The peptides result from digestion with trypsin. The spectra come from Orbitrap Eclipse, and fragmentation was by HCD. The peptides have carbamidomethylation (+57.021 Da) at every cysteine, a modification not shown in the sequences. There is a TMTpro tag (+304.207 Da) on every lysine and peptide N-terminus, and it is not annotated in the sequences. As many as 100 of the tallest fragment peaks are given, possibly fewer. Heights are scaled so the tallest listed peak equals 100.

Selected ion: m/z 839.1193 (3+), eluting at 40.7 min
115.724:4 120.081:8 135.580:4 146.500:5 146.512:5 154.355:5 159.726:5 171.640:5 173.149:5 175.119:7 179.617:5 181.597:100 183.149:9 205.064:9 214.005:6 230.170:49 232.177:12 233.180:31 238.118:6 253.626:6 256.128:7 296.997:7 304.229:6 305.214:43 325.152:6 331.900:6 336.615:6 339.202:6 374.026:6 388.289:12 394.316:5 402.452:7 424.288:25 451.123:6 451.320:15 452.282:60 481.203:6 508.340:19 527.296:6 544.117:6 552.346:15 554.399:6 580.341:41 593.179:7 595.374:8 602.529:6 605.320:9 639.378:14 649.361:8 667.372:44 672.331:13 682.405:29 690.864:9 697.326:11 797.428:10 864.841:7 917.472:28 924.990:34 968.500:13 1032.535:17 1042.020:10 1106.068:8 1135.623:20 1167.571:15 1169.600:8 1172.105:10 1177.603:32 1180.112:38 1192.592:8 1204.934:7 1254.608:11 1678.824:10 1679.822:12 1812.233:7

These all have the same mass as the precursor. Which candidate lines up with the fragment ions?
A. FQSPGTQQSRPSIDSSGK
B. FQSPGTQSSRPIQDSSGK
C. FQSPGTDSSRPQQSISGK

B (FQSPGTQSSRPIQDSSGK).

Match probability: 99%
Peak identities: 120.08 imm(F); 238.12 internal PGT-H2O; 256.13 internal PGT; 305.21 intact tag; 339.20 internal PIQ; 424.29 a1; 451.32 y1; 452.28 b1; 508.34 y2; 552.35 a2; 580.34 b2; 595.37 y3; 639.38 a3; 649.36 b3-H2O; 667.37 b3; 682.41 y4; 690.86 b10^2; 797.43 y5; 917.47 b14^2; 924.99 y15^2; 968.50 y16^2; 1032.54 y17^2; 1135.62 y8